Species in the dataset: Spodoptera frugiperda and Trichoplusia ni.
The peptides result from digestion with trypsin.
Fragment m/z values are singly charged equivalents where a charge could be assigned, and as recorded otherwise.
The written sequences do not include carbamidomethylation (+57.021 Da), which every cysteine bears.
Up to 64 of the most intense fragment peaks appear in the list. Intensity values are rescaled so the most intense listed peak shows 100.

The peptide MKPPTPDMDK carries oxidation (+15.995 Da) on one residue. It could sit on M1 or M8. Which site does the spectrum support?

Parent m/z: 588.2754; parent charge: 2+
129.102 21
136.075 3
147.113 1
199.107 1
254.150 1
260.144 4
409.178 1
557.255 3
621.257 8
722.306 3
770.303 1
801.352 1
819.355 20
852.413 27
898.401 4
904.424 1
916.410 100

The observation of y5 at 621.257, y7 at 819.355 and y8 at 916.410 is consistent with M8 and inconsistent with M1. The modified site is M8, giving MKPPTPDM(ox)DK.

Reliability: confident
Fragment matches:
147.113 → y1
409.178 → y3
621.257 → y5
722.306 → y6
819.355 → y7
916.410 → y8
260.144 → b2
129.102 → y1-H2O
557.255 → y5-CH4SO
801.352 → y7-H2O
852.413 → y8-CH4SO
898.401 → y8-H2O
199.107 → int. PT